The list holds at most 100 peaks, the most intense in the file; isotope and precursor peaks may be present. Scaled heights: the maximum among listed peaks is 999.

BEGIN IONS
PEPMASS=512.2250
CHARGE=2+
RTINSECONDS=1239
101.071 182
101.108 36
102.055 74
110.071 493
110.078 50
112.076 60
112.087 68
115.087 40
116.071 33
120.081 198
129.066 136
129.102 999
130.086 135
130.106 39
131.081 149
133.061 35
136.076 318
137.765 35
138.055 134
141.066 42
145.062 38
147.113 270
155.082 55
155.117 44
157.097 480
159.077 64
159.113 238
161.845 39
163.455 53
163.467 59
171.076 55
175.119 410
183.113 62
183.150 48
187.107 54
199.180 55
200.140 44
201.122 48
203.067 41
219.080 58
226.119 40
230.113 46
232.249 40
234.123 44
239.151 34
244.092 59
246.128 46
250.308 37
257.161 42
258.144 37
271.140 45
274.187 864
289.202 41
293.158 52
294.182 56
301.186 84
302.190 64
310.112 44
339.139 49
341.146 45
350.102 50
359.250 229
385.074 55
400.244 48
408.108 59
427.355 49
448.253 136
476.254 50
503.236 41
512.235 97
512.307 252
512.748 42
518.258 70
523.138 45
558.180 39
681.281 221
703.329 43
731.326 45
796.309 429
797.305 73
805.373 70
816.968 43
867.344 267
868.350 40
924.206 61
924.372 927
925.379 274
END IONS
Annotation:
175.119 → y1
274.187 → y2
518.258 → y4
681.281 → y5
341.146 → y5++
796.309 → y6
867.344 → y7
924.372 → y8
157.097 → b2
257.161 → y2-NH3
129.102 → a2
200.140 → a3
101.071 → GA-CO internal
129.066 → GA internal
244.092 → GAD internal
350.102 → ADM[Dioxidation] internal
408.108 → DM[Dioxidation]E internal
102.055 → Imm-E
112.087 → Imm-R-NH3
130.106 → a2 13C
868.350 → y7 13C
925.379 → y8 13C
First choice: VGADM[Dioxidation]EDVR
ID confidence: 0.90
Runners-up: none found
Intensity explained: 53%
Backbone bonds with an ion: 7 of 8
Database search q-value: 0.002

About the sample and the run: The analysed material came from Sus scrofa domesticus. The sample: strain: primary endometrial cells; material: extracellular vesicles from cell culture medium; medium: DMEM without fetal bovine serum. The proteins had been digested by trypsin. Instrument = Q Exactive.